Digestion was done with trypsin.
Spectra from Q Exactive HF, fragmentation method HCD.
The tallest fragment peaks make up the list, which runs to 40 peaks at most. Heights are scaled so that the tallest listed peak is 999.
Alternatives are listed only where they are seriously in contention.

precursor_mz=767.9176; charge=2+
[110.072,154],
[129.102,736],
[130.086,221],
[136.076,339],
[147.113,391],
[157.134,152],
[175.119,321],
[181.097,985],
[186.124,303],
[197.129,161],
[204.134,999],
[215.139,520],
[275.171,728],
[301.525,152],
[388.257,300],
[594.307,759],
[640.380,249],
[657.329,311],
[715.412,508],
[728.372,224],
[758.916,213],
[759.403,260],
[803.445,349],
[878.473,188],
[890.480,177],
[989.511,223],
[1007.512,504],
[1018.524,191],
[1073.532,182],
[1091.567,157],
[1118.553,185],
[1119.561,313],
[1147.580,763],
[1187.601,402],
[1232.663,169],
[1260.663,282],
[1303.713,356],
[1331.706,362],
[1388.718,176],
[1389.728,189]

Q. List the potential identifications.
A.
1. GRLAELYSQELAGK [firm]

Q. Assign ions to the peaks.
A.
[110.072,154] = none,
[129.102,736] = y1-H2O+,
[130.086,221] = y1-NH3+,
[136.076,339] = Y immonium,
[147.113,391] = y1+,
[157.134,152] = none,
[175.119,321] = none,
[181.097,985] = none,
[186.124,303] = y2-H2O+,
[197.129,161] = none,
[204.134,999] = y2+,
[215.139,520] = none,
[275.171,728] = y3+,
[301.525,152] = none,
[388.257,300] = y4+,
[594.307,759] = none,
[640.380,249] = b6+,
[657.329,311] = none,
[715.412,508] = none,
[728.372,224] = none,
[758.916,213] = prec-H2O++,
[759.403,260] = prec-NH3++,
[803.445,349] = b7+,
[878.473,188] = none,
[890.480,177] = b8+,
[989.511,223] = none,
[1007.512,504] = none,
[1018.524,191] = b9+,
[1073.532,182] = none,
[1091.567,157] = none,
[1118.553,185] = none,
[1119.561,313] = y10-H2O+,
[1147.580,763] = b10+,
[1187.601,402] = none,
[1232.663,169] = a11+,
[1260.663,282] = b11+,
[1303.713,356] = y12-H2O+,
[1331.706,362] = b12+,
[1388.718,176] = b13+,
[1389.728,189] = b13+ isotope

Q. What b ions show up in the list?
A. b6, b7, b8, b9, b10, b11, b12 and b13.

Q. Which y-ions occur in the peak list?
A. y1, y2, y3 and y4.

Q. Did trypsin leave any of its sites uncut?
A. 1 found, after R2.

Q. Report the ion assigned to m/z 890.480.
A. At m/z 890.480 the ion is b8+, which denotes the first 8 residues (GRLAELYS), charge 1+.